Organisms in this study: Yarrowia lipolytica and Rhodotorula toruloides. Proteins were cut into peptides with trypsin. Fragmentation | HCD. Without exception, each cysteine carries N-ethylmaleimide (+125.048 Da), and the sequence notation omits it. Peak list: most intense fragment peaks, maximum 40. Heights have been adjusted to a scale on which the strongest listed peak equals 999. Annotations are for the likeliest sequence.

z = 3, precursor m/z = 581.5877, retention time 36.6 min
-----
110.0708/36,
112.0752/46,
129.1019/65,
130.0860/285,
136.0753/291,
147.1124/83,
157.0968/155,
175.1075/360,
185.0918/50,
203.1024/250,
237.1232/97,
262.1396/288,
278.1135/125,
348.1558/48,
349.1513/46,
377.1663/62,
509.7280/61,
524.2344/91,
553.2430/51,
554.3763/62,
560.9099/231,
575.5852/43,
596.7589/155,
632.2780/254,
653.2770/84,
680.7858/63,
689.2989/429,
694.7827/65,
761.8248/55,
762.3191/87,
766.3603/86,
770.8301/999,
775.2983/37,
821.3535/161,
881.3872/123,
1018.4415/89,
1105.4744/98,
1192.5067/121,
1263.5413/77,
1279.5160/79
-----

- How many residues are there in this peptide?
  Residues: 15.

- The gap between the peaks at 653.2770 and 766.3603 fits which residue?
  The interval measures 113.0833 and matches leucine or isoleucine (L/I), residue mass 113.0841.

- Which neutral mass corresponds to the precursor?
  1741.741 Da, which is the difference m/z − 1.00728 multiplied by 3.

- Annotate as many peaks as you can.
  110.0708 (immonium H); 129.1019 (y1-H2O); 130.0860 (y1-NH3); 136.0753 (immonium Y); 147.1124 (y1); 175.1075 (a2); 185.0918 (b2-H2O); 203.1024 (b2); 262.1396 (y2); 278.1135 (internal YN); 348.1558 (b3-H2O); 349.1513 (internal YNA); 377.1663 (y3); 509.7280 (y8++); 524.2344 (y4); 553.2430 (y9++); 575.5852 (p-H2O+++); 596.7589 (y10++); 632.2780 (y11++); 653.2770 (y5); 680.7858 (y12-NH3++); 689.2989 (y12++); 761.8248 (y13-H2O++); 762.3191 (y13-NH3++); 766.3603 (y6); 770.8301 (y13++); 821.3535 (y14++); 881.3872 (y7); 1018.4415 (y8); 1105.4744 (y9); 1192.5067 (y10); 1263.5413 (y11)

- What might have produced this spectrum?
  TTYNASSHDIEFDDK (confidence 0.99)

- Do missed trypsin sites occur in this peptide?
  There are none.

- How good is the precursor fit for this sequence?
  Computed m/z 581.5883, giving -1.1 ppm error.

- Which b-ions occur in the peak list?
  b2.

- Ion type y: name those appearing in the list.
  y1, y2, y3, y4, y5, y6, y7, y8, y9, y10, y11, y12, y13 and y14.